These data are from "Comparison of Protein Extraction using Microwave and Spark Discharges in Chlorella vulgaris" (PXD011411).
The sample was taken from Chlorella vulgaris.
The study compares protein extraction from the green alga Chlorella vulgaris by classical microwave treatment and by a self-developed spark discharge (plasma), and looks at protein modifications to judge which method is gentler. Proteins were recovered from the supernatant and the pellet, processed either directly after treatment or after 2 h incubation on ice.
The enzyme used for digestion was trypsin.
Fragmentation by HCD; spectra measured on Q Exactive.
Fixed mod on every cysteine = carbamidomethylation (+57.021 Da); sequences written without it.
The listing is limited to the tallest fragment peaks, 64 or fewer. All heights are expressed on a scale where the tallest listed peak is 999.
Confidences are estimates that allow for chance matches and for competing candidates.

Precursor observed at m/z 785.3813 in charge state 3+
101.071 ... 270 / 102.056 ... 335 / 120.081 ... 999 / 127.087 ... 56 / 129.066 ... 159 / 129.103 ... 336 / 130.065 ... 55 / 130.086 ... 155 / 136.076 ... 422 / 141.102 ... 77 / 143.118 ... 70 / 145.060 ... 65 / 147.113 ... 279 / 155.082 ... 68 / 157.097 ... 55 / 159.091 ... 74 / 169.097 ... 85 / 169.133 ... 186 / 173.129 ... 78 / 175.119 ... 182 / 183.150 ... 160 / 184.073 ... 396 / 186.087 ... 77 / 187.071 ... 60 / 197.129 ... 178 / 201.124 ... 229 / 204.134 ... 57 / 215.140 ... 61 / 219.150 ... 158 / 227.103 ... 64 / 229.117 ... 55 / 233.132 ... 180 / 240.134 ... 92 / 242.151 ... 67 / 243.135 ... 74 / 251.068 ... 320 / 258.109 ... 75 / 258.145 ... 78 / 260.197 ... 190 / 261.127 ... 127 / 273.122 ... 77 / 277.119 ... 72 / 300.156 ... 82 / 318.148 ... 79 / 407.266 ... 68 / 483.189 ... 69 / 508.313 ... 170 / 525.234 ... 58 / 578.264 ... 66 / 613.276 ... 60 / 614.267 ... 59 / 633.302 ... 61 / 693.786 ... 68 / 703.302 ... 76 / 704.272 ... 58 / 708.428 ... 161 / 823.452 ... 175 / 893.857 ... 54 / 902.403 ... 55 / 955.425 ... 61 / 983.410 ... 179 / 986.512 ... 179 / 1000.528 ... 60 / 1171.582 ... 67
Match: M[Oxidation]IGPYFEELSGQYDTVTFLK
Confidence: 0.99
Lower-ranked matches: none found
Modified residues: oxidation on M1 | Calculated mass: 2353.1188 Da | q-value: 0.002 | Source protein: Thioredoxin (D9Q98_007762, A0A9D4THJ6) | Residues: 39-58 | Species: Chlorella vulgaris
Peak assignments:
101.071  imm Q
102.056  imm E
120.081  imm F
127.087  internal GP-CO
129.103  y1-H2O
130.086  y1-NH3
136.076  imm Y
145.060  internal SG
147.113  y1
155.082  internal GP
173.129  internal LS-CO
186.087  internal GQ
197.129  b2-CH4SO
201.124  internal LS
204.134  y3++
215.140  internal EL-CO
233.132  a2
240.134  internal LSG-H2O
243.135  internal EL
258.145  internal LSG
260.197  y2
261.127  b2
277.119  internal FE
318.148  b3
407.266  y3
508.313  y4
578.264  b5
708.428  y6
823.452  y7
955.425  a8
983.410  b8
986.512  y8